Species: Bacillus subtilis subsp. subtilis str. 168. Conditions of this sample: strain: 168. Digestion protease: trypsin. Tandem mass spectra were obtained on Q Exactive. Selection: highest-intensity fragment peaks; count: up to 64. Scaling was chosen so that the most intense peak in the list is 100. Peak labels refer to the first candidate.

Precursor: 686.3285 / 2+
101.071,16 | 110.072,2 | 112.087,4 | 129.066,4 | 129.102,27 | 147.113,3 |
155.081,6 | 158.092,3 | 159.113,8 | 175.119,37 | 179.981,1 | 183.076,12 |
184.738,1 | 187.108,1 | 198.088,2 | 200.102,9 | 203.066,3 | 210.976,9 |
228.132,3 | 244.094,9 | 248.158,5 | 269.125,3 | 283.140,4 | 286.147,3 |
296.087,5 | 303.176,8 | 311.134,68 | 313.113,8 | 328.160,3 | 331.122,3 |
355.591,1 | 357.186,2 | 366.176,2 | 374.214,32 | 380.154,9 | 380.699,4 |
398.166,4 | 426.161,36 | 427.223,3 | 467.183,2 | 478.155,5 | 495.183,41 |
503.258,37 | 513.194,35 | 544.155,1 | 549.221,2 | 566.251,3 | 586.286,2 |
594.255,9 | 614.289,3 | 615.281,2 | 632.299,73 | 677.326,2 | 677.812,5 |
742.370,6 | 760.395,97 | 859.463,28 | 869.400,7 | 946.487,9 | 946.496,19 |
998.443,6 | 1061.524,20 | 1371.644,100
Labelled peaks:
- imm Q, 101.07
- imm R-NH3, 112.09
- a2, 155.08
- y1-NH3, 158.09
- internal SV-CO, 159.11
- y1, 175.12
- b2, 183.08
- internal SV, 187.11
- internal AQ, 200.10
- internal DS, 203.07
- internal QD, 244.09
- a3, 283.14
- y2, 303.18
- b3, 311.13
- y3-NH3, 357.19
- y3, 374.21
- y6 2+, 380.70
- a4, 398.17
- b4, 426.16
- b5-H2O, 495.18
- y4, 503.26
- b5, 513.19
- y10-H2O 2+, 586.29
- b6-H2O, 594.26
- y5-H2O, 614.29
- y5, 632.30
- prec-H2O 2+, 677.33
- prec-NH3 2+, 677.81
- y6, 760.40
- y7, 859.46
- b8, 869.40
- y8, 946.50
- b9, 998.44
- y9, 1061.52
- prec, 1371.64
Sequence: [Gln->pyro-Glu]-QAQDSVKEEAQR
Conf.: very high, 99%
Chemical formula: C55H90N18O23; Monoisotopic mass: 1370.6426 Da; Precursor error: -0.1 ppm; Bond coverage: 10 of 11; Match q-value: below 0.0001; Organism: Bacillus subtilis; Observed mass: 1370.642 Da; Order not fixed by the main ion series: Q1-A2